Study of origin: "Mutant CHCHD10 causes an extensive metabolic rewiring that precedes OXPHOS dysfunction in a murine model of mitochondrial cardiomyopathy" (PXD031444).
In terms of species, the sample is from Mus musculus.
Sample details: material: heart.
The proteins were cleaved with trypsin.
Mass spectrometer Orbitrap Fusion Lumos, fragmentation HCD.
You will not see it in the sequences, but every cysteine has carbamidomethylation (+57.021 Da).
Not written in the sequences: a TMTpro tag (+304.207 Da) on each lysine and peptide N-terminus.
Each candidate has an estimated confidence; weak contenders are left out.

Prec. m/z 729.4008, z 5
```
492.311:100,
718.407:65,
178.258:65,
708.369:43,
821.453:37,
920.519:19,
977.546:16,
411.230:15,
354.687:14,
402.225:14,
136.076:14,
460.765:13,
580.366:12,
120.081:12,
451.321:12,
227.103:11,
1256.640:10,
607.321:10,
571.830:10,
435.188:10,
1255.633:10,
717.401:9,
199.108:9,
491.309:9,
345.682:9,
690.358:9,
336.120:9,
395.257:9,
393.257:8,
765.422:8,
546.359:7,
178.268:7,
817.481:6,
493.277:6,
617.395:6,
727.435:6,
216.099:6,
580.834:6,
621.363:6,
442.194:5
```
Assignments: 120.081 [F immonium], 451.321 [y1], 546.359 [b3], 580.366 [y2], 617.395 [b4], 727.435 [y3]
Putative peptide: AAVAASGLNTVLEGDGQFTLLAPTNEAFEK
Est. probability: 0.60
Not ruled out: something unlisted - 0.40
Neutral mass: 3641.968 Da